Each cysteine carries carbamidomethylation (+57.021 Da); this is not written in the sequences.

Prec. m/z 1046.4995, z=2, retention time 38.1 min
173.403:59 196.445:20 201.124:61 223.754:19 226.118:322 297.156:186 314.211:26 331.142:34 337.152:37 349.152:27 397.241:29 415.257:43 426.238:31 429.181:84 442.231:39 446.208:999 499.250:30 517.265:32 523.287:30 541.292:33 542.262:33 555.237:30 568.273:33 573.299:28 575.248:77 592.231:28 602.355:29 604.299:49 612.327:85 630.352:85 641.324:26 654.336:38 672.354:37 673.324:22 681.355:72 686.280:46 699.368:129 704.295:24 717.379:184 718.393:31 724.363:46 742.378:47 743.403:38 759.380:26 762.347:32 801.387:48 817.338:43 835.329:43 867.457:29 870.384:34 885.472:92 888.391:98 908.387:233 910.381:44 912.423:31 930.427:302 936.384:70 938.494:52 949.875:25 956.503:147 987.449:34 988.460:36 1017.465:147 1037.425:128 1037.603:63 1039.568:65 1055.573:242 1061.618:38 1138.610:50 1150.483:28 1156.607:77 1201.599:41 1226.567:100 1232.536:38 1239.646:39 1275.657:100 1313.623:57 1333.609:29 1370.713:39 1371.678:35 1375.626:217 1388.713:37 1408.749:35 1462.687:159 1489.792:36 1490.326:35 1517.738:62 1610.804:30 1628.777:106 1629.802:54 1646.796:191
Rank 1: unassigned
Measured neutral mass: 2090.984 Da

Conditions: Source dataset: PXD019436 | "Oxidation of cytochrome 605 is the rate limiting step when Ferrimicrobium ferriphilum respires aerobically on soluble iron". Sample source (organism): Ferrimicrobium acidiphilum DSM 19497. Recorded for this sample: run type: fraction series; strain: DSM 19497; material: cells; fraction: basic reverse phase fraction 07. Cleavage enzyme: trypsin. The instrument in this experiment was Orbitrap Fusion; ions were fragmented by HCD.